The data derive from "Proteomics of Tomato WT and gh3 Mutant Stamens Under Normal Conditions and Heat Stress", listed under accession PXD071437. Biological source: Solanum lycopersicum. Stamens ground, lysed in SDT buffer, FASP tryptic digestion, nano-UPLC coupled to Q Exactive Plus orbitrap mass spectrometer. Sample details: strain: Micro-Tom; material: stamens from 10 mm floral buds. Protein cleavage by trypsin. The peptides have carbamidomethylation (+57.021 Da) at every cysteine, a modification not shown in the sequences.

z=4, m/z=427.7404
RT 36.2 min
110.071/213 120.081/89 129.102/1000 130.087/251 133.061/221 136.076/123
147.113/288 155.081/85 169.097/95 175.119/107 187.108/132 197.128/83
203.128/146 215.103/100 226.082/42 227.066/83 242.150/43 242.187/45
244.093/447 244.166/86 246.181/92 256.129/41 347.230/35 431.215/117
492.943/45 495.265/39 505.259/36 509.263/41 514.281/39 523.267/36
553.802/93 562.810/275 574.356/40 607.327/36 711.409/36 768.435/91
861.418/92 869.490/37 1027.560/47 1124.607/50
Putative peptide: VDQLKPGTTGHNLTVK
Chance of being right: 99%
Not ruled out: none found
Modifications: none
Monoisotopic mass: 1706.9315 Da
Precursor mass error: +0.6 ppm
Share of listed intensity explained: 57%
Cleavages seen: 10 of 15
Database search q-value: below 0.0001
Organism: Solanum lycopersicum
Neutral mass: 1706.932 Da
Ions assigned:
y1 +K 147.113
y2 +V 246.181
y3 +T 347.230
y5 +NL 574.356
y6 +H 711.409
y7 +G 768.435
y8 +T 869.490
y10 +GT 1027.560
y10^2 514.281
y11 +P 1124.607
y11^2 562.810
b2 +VD 215.103
y1-18 129.102
y1-17 130.087
y11-18^2 553.802
a2 187.108
internal-PGT 256.129
immonium H 110.071